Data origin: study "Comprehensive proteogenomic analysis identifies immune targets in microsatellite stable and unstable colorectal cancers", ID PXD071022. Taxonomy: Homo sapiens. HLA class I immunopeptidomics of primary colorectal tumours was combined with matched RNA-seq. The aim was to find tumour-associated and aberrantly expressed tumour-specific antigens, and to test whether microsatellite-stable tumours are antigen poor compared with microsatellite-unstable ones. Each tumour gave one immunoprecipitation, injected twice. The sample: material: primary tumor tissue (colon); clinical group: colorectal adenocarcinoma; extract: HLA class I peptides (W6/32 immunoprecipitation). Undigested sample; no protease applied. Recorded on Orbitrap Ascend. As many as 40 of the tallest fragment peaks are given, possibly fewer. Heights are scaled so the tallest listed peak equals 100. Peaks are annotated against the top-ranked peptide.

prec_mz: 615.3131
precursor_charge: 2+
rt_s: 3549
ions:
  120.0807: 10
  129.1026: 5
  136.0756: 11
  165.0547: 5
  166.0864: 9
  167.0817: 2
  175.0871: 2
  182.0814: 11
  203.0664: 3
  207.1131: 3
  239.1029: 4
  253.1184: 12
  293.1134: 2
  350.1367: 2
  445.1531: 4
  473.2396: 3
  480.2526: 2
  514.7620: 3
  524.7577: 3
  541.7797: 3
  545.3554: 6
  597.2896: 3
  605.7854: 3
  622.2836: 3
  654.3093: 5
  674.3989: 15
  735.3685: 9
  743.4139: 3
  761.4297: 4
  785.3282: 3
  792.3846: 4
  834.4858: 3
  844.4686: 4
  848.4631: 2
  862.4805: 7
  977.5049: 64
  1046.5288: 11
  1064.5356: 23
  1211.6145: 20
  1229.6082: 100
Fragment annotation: imm F = 120.08; y1 = 166.09; internal DS = 203.07; y2 = 253.12; y3-H2O = 350.14; b8-H2O++ = 480.25; b4 = 545.36; b5 = 674.40; b6-H2O = 743.41; b6 = 761.43; a7 = 834.49; b7-H2O = 844.47; b7 = 862.48; b8 = 977.50; b9-H2O = 1046.53; b9 = 1064.54; prec = 1229.61
Best candidate: RKFLESTDSF, 99%
Mods: none
Intensity explained: 71%
Bonds covered: 6 of 9
From protein: SWI/SNF-related matrix-associated actin-dependent regulator of chromatin subfamily E member 1 (SMARCE1, Q969G3)
Residues: 257-266
Taxon: Homo sapiens
Precursor neutral mass: 1228.612 Da